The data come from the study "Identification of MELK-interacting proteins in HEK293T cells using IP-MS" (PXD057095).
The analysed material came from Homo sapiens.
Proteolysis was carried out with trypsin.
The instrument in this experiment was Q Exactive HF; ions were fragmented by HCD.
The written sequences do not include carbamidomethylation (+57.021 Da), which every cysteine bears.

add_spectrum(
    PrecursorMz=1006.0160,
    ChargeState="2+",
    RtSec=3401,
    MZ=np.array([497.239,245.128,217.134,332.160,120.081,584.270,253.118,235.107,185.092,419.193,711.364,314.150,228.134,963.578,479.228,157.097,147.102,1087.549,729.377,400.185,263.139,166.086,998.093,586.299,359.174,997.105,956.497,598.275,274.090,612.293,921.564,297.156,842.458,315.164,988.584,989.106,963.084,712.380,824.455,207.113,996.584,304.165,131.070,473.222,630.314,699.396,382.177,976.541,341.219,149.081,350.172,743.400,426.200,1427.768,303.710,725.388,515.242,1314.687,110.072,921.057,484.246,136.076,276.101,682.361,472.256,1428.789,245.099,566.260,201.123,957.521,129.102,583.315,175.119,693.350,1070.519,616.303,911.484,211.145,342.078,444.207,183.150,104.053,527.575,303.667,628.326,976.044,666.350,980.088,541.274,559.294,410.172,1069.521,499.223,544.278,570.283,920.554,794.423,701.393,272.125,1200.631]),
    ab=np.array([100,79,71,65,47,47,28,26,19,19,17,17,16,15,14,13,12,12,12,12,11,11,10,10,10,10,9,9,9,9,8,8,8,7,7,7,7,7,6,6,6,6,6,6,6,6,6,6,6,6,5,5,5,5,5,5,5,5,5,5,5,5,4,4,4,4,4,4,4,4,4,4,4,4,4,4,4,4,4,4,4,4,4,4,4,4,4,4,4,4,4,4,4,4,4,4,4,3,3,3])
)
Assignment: VGASEATLLNMLNISPFSF
Est. probability: 99%
Other candidates: none in contention
Chemical formula: C91H143N21O28S
Bond coverage: 17 of 18
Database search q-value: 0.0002
Observed mass: 2010.017 Da
Termini: one end was not made by the enzyme
Order not shown by the fragments: V1-G2
Peak labels: 497.239 (y(4)), 245.128 (internal-PF), 217.134 (internal-PF-CO), 332.160 (internal-SPF), 120.081 (imm(F)), 584.270 (y(5)), 253.118 (y(2)), 235.107 (y(2)-H2O), 185.092 (internal-SP), 419.193 (internal-SPFS), 711.364 (b(8)-H2O), 314.150 (internal-SPF-H2O), 228.134 (b(3)), 479.228 (y(4)-H2O), 157.097 (b(2)), 1087.549 (b(11)), 729.377 (b(8)), 400.185 (y(3)), 166.086 (y(1)), 359.174 (internal-LNM), 956.497 (b(10)), 598.275 (b(7)-H2O), 297.156 (b(4)-H2O), 842.458 (b(9)), 315.164 (b(4)), 824.455 (b(9)-H2O), 382.177 (y(3)-H2O), 341.219 (internal-LLN), 426.200 (b(5)-H2O), 1427.768 (b(14)), 515.242 (b(6)), 1314.687 (b(13)), 472.256 (internal-LLNM), 566.260 (y(5)-H2O), 201.123 (internal-IS), 129.102 (a(2)), 1070.519 (b(11)-NH3), 616.303 (b(7)), 444.207 (b(5)), 104.053 (imm(M)), 1069.521 (b(11)-H2O), 1200.631 (b(12))